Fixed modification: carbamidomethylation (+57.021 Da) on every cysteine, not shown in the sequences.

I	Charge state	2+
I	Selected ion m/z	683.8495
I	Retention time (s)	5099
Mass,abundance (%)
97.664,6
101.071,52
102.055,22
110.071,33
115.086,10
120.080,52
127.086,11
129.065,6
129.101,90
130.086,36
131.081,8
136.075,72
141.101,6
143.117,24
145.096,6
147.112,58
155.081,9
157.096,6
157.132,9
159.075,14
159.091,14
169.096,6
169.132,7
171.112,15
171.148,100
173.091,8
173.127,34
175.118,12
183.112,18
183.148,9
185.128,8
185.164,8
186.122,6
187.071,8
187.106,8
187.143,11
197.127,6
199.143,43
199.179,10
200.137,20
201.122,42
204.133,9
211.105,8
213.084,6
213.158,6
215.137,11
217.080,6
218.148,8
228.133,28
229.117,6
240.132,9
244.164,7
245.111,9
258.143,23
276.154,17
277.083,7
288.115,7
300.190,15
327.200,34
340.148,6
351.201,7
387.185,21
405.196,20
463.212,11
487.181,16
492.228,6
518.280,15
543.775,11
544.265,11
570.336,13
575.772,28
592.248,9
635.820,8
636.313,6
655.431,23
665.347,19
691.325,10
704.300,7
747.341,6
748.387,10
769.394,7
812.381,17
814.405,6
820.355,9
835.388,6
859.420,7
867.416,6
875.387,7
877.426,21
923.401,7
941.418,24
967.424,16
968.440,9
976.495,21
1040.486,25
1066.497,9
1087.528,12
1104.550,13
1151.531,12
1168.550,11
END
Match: VVQVEM(+15.99)FIEEK (99%)
Formula: C61H99N13O20S
Calculated monoisotopic mass: 1365.6850 Da
Error: -0.4 ppm
Intensity explained: 48%
Bond coverage: 9 of 10
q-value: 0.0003
Precursor neutral mass: 1365.684 Da
Residues whose order the peaks leave open: none
Fragment ions: immonium Q (101.071) | immonium E (102.055) | immonium F (120.080) | y1-18 (129.101) | y1-17 (130.086) | y1 (147.112) | a2 (171.148) | b2 (199.143) | y2-18 (258.143) | y2 (276.154) | b3 (327.200) | y3-18 (387.185) | y3 (405.196) | y4 (518.280) | y9-18^2 (575.772) | y5 (665.347) | y6-64 (748.387) | y6 (812.381) | y7-64 (877.426) | y7 (941.418) | y8-64 (976.495) | y8 (1040.486) | y9-64 (1104.550) | y9-17 (1151.531) | y9 (1168.550)

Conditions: The enzyme used for digestion was trypsin. Note that the data were acquired on Q Exactive Plus with HCD fragmentation.